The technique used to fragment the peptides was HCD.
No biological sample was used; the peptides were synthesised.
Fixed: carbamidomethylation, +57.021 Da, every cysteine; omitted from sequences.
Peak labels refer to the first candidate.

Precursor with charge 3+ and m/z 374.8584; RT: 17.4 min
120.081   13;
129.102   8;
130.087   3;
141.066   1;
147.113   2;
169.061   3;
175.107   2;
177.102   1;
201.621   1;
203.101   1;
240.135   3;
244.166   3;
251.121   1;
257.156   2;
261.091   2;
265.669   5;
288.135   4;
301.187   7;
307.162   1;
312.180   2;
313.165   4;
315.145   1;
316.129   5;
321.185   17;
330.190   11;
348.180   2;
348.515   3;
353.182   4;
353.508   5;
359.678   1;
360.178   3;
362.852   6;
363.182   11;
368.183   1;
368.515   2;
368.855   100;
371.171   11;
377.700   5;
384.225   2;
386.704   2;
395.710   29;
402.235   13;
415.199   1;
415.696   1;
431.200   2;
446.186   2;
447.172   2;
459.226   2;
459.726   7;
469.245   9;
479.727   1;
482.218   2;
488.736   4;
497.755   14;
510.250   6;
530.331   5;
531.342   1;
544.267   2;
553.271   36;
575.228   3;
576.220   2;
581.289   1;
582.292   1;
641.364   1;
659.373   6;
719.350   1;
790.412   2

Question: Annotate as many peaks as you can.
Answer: 120.081 immonium F | 129.102 y1-H2O+ | 130.087 y1-NH3+ | 147.113 y1+ | 169.061 b2-NH3+ | 201.621 y4++ | 244.166 y2+ | 257.156 y5-NH3++ | 261.091 internal ME | 265.669 y5++ | 301.187 y3+ | 313.165 y8+++ | 315.145 b3-H2O+ | 316.129 b3-NH3+ | 321.185 y6-H2O++ | 330.190 y6++ | 368.855 p-H2O+++ | 384.225 y4-H2O+ | 386.704 y7-H2O++ | 395.710 y7++ | 402.235 y4+ | 431.200 b8-H2O++ | 446.186 b4-H2O+ | 447.172 b4-NH3+ | 469.245 y8++ | 479.727 b9-H2O++ | 488.736 b9++ | 497.755 y9++ | 530.331 y5+ | 575.228 b5-H2O+ | 641.364 y6-H2O+ | 659.373 y6+ | 790.412 y7+

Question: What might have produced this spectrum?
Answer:
1) QGFMEKTGPK, probability 0.99